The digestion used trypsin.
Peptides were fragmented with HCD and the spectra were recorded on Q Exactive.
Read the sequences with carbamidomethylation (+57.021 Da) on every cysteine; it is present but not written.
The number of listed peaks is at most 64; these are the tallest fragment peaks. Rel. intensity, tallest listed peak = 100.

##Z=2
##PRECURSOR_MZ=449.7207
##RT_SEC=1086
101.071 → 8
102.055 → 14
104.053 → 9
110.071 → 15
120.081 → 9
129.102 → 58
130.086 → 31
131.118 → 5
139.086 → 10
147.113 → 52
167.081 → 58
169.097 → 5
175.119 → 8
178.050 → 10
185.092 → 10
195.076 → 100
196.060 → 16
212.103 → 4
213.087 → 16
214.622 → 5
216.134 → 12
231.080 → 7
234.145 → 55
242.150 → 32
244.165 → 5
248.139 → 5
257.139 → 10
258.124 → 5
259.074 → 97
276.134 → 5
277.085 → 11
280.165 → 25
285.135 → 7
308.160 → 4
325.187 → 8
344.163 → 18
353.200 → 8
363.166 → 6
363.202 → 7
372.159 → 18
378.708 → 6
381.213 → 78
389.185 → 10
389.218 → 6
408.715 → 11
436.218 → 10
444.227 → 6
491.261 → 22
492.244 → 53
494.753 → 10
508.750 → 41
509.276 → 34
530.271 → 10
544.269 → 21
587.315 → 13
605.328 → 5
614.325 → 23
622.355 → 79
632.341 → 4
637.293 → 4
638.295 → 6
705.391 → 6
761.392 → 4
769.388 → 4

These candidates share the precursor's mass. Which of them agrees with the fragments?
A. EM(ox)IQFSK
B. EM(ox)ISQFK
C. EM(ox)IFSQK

Best fit: A
Matched b and y ion counts: 7 for A, 5 for B and 5 for C.

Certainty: high
Annotated peaks: 259.074: b2-H2O; 622.355: y5; 381.213: y3; 129.102: y1-H2O; 234.145: y2; 492.244: y4-NH3; 147.113: y1; 509.276: y4; 242.150: int. IQ; 130.086: y1-NH3; 491.261: y4-H2O; 372.159: b3-H2O; 213.087: b2-CH4SO; 102.055: a1; 216.134: y2-H2O; 277.085: b2; 389.185: int. M(ox)IQ; 104.053: imm M; 120.081: imm F; 101.071: imm Q; 363.202: y3-H2O; 389.218: int. IQF; 705.391: y6-CH4SO; 363.166: int. QFS; 248.139: int. QF-CO; 276.134: int. QF; 605.328: y5-NH3; 769.388: y6